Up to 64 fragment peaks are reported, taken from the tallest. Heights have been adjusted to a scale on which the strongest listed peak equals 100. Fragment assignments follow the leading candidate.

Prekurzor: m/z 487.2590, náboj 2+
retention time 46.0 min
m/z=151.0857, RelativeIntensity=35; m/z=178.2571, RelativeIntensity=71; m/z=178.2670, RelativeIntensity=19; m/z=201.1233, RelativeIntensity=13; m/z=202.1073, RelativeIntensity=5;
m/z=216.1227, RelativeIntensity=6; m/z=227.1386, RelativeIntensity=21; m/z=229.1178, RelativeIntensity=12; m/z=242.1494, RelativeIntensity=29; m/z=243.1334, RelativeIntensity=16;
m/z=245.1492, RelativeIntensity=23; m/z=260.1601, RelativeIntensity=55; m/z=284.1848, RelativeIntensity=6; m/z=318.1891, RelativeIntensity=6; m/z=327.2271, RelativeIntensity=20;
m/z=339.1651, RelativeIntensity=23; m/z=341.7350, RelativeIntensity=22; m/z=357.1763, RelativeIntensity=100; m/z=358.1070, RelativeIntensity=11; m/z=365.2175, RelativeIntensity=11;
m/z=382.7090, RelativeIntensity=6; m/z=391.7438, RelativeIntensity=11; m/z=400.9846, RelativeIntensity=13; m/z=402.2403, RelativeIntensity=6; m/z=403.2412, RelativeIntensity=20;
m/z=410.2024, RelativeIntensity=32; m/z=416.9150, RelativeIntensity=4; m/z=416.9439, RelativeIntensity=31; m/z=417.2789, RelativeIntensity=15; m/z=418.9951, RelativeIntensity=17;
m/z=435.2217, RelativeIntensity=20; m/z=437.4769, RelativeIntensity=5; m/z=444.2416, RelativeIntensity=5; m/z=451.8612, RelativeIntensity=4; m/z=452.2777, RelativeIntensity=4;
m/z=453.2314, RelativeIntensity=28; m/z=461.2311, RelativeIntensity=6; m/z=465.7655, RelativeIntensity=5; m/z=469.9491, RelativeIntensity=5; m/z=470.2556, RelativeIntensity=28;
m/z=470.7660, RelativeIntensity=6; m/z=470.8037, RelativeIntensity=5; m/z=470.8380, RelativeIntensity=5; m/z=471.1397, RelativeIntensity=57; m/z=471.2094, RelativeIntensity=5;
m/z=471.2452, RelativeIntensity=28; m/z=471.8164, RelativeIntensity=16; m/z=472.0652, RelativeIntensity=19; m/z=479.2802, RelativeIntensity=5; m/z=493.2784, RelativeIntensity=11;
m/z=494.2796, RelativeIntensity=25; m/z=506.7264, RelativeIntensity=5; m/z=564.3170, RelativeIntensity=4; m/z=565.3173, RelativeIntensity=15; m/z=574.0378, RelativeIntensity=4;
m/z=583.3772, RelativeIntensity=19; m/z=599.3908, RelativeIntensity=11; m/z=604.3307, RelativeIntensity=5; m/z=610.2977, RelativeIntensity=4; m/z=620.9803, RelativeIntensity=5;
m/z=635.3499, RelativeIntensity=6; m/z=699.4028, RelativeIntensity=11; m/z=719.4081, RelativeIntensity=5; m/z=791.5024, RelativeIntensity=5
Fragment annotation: y3 = 365.2175, y4 = 493.2784, y5 = 564.3170, y6 = 635.3499, b3 = 339.1651, b4 = 410.2024, y2-NH3 = 201.1233
Candidate: [Gln->pyro-Glu]-QVQAAQFAK (strong)
PTMs: cyclisation to pyroglutamate on the N-terminus
Elemental formula: C44H68N12O13
Theoretical neutral mass: 972.5029 Da
Explained intensity: 10%
Bond coverage: 4 of 8
Protein: Biogenesis of lysosome-related organelles complex 1 subunit 1 (BLOC1S1, P78537)
Location: 92-100
Organism: Homo sapiens
Order not fixed by the main ion series: Q1-Q3, F7-K9

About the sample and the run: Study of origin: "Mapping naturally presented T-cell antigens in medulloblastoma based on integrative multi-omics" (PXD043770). The biological material was derived from Homo sapiens. Conditions of this sample: material: brain tumor tissue; clinical group: medulloblastoma; extract: HLA class I immunoprecipitation (W6/32). The peptides under study were measured in the absence of a protease digestion step. Fragmentation by CID; spectra measured on Orbitrap Fusion Lumos.